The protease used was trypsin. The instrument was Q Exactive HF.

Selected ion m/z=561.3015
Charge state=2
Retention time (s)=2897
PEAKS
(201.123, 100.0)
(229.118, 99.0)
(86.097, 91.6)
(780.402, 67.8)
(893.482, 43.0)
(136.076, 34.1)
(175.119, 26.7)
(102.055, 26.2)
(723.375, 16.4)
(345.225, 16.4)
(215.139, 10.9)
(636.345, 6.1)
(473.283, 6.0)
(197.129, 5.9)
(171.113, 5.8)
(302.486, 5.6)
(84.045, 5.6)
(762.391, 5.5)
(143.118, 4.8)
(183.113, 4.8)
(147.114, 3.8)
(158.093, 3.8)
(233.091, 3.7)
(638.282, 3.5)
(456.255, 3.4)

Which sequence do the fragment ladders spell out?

With a charge of 2+, the precursor at m/z 561.3015 amounts to 1120.588 Da as a neutral molecule.

y ladder from the C-terminus, baseline water + proton = 19.018:
y1 175.119: +156.101 = R
y3 345.225: +170.106 = possibly A + V, or G + L/I (order not shown)
y4 473.283: +128.058 = Q
y5 636.345: +163.062 = Y
y6 723.375: +87.030 = S
y7 780.402: +57.027 = G
y8 893.482: +113.080 = L/I
Delta mass, final y ion to intact peptide (MH+): 228.11 = possibly D + L/I, or E + V (order not shown)

Partial sequence: {228.11}LGSYQ{170.106}R. Each L may be isoleucine.

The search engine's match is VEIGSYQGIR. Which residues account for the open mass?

VE weighs 228.111, for the gap of 228.11.
GI weighs 170.106, for the gap of 170.106.
Calculated mass 1120.588 Da; observed 1120.588 Da.

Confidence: almost certain, 99%
Assigned peaks: E-H2O immonium at 84.045, L/I immonium at 86.097, E immonium at 102.055, Y immonium at 136.076, IG-CO internal at 143.118, y1-NH3 at 158.093, IG internal at 171.113, y1 at 175.119, a2 at 201.123, b2 at 229.118, y3 at 345.225, y4-NH3 at 456.255, y4 at 473.283, y5 at 636.345, y6 at 723.375, y7-H2O at 762.391, y7 at 780.402, y8 at 893.482